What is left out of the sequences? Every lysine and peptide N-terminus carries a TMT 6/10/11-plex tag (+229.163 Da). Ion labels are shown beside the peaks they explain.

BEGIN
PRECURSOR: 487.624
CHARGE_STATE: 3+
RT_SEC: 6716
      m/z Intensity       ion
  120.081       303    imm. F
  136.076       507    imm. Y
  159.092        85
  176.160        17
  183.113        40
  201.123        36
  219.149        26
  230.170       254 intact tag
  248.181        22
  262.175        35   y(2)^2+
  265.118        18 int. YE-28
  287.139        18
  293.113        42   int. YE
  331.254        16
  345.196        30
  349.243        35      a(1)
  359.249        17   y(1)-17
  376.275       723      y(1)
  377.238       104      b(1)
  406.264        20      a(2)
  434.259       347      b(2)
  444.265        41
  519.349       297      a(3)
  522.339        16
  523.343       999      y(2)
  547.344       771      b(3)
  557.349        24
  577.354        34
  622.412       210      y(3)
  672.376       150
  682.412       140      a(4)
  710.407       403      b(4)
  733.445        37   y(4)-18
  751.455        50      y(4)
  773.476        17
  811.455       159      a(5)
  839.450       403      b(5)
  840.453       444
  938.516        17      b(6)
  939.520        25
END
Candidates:
1. FGLYEVFK (99%)
Formula: C67[13C]8H111N11[15N]2O16
Monoisotopic mass: 1459.8481 Da
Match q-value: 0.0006
Protein: Phosphate carrier protein, mitochondrial (Mpcp1, Q7JUS9)
Species: Drosophila melanogaster
Precursor neutral mass: 1459.850 Da
Order not fixed by the main ion series: none

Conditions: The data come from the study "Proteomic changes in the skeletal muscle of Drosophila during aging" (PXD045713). The sample was taken from Drosophila melanogaster. Peptides were produced with trypsin as the protease. The peptide ions were fragmented by HCD; the mass spectrometer was Orbitrap Fusion.